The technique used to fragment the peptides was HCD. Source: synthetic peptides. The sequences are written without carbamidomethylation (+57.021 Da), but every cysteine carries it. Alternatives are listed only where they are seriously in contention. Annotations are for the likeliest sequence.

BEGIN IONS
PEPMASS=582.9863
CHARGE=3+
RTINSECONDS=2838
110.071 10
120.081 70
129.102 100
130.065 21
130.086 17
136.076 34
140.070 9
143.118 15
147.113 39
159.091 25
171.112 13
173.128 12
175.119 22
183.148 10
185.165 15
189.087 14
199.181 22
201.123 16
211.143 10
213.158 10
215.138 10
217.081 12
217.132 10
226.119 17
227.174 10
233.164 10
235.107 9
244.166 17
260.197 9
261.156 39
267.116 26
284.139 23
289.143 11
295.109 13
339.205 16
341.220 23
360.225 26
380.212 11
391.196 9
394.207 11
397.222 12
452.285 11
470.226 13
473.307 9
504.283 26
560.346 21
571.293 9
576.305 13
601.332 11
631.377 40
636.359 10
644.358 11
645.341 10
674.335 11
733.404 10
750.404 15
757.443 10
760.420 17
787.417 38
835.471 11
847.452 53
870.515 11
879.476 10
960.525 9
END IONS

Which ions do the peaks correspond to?
147.113 → y1
261.156 → y2
360.225 → y3
473.307 → y4
560.346 → y5
631.377 → y6
760.420 → y7
847.452 → y8
960.525 → y9
391.196 → b3
504.283 → b4
601.332 → b5
787.417 → b6
394.207 → b6^2
129.102 → y1-18
130.086 → y1-17
235.107 → a2
397.222 → int(IPW)
120.081 → imm. F
159.091 → imm. W

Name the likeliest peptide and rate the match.
FDKIPWLSEASLVNK, 99%